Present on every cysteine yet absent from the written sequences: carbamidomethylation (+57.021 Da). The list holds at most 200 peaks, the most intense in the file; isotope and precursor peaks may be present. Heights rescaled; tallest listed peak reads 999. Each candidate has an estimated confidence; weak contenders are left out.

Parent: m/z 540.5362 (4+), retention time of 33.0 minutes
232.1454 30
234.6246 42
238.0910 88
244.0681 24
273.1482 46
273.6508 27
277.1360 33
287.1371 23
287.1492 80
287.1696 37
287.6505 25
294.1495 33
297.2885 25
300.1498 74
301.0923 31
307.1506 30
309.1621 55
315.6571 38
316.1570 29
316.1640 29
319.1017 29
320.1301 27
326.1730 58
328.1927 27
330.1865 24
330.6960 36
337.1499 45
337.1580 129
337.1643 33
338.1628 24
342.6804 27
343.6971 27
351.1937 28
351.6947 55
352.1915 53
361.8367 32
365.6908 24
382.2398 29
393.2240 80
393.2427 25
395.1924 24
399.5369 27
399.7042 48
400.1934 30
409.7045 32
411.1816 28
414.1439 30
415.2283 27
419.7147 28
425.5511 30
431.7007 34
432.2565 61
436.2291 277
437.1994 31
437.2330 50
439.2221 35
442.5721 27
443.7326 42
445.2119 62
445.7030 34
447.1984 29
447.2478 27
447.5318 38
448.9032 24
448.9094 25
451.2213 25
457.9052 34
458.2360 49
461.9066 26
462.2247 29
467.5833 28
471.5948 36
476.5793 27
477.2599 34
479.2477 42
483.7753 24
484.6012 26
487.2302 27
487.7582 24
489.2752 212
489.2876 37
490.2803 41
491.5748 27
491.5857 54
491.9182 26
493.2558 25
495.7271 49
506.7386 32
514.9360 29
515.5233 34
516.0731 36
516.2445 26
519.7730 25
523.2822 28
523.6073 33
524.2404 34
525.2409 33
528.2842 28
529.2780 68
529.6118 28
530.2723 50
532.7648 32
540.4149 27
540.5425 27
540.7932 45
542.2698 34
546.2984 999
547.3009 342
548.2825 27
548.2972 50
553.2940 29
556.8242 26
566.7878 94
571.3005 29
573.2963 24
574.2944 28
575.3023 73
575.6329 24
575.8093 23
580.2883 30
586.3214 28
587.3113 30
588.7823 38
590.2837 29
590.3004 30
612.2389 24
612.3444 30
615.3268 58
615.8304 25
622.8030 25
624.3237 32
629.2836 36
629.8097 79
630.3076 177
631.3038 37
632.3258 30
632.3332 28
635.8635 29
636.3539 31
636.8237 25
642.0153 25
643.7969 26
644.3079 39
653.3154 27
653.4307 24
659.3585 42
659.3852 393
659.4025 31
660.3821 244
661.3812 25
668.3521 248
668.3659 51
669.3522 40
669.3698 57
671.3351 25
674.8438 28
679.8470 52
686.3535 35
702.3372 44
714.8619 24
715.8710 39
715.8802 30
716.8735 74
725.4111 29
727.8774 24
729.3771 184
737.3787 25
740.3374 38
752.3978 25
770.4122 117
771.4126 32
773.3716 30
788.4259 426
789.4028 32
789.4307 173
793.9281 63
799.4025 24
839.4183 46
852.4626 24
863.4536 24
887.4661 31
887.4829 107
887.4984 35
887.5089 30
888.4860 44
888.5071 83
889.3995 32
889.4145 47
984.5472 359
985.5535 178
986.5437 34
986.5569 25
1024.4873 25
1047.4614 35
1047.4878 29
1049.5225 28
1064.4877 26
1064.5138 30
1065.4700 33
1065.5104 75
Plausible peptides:
1. (carb)-GHVVHGVCTGKPVEIGGSLGR	0.90
Modified residues: carbamylation on the N-terminus; Elemental formula: C91H151N31O28S; Mass error: +4.2 ppm; Bonds covered: 17 of 20; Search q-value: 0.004; Protein: Glutamate dehydrogenase (NEF87_004432, A0ABY6HZ48); Residues: 166-186; Taxon: Candidatus Lokiarchaeum
Peak assignments: 238.09 -> b2, 287.15 -> b5²⁺, 287.17 -> internal TGK, 287.65 -> b5²⁺ iso1, 309.16 -> a3, 315.66 -> b6²⁺, 316.16 -> b6²⁺ iso1, 326.17 -> internal PVE, 328.19 -> y3-NH3, 337.16 -> b3, 393.22 -> internal VVHG, 415.23 -> y4-NH3, 432.26 -> y4, 436.23 -> b4, 437.23 -> b4 iso1, 445.21 -> b8²⁺, 447.20 -> internal CTGK, 457.91 -> b13³⁺, 458.24 -> b13³⁺ iso1, 483.78 -> y10-H2O²⁺, 489.28 -> y5, 490.28 -> y5 iso1, 495.73 -> b9²⁺, 515.52 -> y20⁴⁺, 524.24 -> b10²⁺, 528.28 -> y6-H2O, 529.28 -> y6-NH3, 546.30 -> y6, 547.30 -> y6 iso1, 553.29 -> internal PVEIGG, 556.82 -> y11²⁺, 573.30 -> b5, 575.30 -> y17³⁺, 575.63 -> y17³⁺ iso1, 630.31 -> b6, 635.86 -> y13²⁺, 636.82 -> b12²⁺, 659.39 -> y7, 686.35 -> b13²⁺, 715.87 -> y14²⁺, 729.38 -> b7, 770.41 -> y8-H2O, 771.41 -> y8-H2O iso1, 788.43 -> y8, 789.43 -> y8 iso1, 793.93 -> y16²⁺, 887.50 -> y9, 889.41 -> b8, 984.55 -> y10, 985.55 -> y10 iso1, 986.56 -> y10 iso2, 1047.46 -> b10

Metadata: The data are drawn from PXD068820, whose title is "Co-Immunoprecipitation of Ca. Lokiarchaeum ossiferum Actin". The biological source of the sample is Candidatus Lokiarchaeum ossiferum. Experimental condition: material: formaldehyde-crosslinked cell lysate; treatment: IgG beads (control); extract: immunoprecipitation, on-bead digest. The protease used was trypsin. Measured on timsTOF HT.